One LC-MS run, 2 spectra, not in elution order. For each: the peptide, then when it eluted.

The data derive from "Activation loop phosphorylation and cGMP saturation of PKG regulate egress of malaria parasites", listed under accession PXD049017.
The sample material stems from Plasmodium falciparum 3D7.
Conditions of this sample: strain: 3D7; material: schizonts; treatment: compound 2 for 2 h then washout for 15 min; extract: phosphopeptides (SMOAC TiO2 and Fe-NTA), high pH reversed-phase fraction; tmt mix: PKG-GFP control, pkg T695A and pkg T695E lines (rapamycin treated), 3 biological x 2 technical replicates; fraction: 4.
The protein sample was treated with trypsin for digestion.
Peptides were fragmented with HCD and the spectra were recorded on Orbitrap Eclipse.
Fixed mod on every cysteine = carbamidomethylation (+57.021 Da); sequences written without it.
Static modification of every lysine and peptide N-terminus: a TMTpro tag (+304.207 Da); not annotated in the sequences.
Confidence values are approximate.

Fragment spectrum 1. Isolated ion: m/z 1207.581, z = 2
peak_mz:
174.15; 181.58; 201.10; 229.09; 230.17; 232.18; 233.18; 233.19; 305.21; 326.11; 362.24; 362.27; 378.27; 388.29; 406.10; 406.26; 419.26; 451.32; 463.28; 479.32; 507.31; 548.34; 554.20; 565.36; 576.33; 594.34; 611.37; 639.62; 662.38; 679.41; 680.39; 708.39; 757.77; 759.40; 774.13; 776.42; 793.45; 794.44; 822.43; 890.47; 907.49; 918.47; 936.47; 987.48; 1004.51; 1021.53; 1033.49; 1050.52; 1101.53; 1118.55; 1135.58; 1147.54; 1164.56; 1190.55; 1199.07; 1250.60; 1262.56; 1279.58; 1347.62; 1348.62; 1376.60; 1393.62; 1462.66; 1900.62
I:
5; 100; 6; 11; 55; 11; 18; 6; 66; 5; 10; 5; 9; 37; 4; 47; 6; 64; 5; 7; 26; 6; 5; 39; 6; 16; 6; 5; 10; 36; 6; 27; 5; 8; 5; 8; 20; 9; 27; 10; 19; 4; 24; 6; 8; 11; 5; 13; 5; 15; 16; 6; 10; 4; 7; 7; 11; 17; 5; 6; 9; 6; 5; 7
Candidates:
#1 TTSNNNNNDNNNNNNK, probability 99%
Fragment assignments: 451.32 y1; 565.36 y2; 679.41 y3; 793.45 y4; 907.49 y5; 1021.53 y6; 1135.58 y7; 1250.60 y8; 406.26 b1; 507.31 b2; 594.34 b3; 708.39 b4; 822.43 b5; 936.47 b6; 1050.52 b7; 1164.56 b8; 1279.58 b9; 1393.62 b10; 548.34 y2-NH3; 662.38 y3-NH3; 776.42 y4-NH3; 890.47 y5-NH3; 1004.51 y6-NH3; 1118.55 y7-NH3; 1347.62 y9-NH3; 576.33 b3-H2O; 918.47 b6-H2O; 1033.49 b7-NH3; 1147.54 b8-NH3; 1262.56 b9-NH3; 1376.60 b10-NH3; 378.27 a1; 479.32 a2; 680.39 a4; 794.44 a5; 1199.07 prec-NH3++; 201.10 int(NN-CO); 229.09 int(NN); 305.21 intact tag; 1348.62 y9-NH3 isotope
RT: 22.5 min

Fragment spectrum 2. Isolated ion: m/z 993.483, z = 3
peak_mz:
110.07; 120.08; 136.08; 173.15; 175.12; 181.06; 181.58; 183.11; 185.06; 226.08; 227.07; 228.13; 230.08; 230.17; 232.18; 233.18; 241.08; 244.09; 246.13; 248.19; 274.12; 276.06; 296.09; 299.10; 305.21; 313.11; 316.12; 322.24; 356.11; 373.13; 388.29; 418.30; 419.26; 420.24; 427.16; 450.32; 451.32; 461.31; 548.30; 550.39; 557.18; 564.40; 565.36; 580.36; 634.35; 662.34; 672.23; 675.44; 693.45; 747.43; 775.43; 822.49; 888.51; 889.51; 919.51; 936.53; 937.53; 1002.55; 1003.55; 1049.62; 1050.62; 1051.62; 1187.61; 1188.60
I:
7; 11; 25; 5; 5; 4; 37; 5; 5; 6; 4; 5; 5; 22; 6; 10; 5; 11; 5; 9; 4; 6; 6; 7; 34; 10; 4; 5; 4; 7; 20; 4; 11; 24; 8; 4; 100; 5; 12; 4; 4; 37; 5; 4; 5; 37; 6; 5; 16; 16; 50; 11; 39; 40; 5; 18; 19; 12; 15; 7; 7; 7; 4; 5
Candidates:
#1 DQNILNS(+79.97)DQEDCLINEELK, probability 99%
Fragment assignments: 451.32 y1; 564.40 y2; 693.45 y3; 822.49 y4; 936.53 y5; 1049.62 y6; 420.24 b1; 548.30 b2; 662.34 b3; 775.43 b4; 888.51 b5; 1002.55 b6; 675.44 y3-H2O; 919.51 y5-NH3; 634.35 a3; 747.43 a4; 228.13 int(NI); 244.09 int(DQ); 246.13 int(CL-CO); 274.12 int(CL); 276.06 int(DC); 373.13 int(DQE); 305.21 intact tag; 889.51 b5 isotope; 937.53 y5 isotope; 1003.55 b6 isotope; 1050.62 y6 isotope; 1051.62 y6 2nd isotope
RT: 118.3 min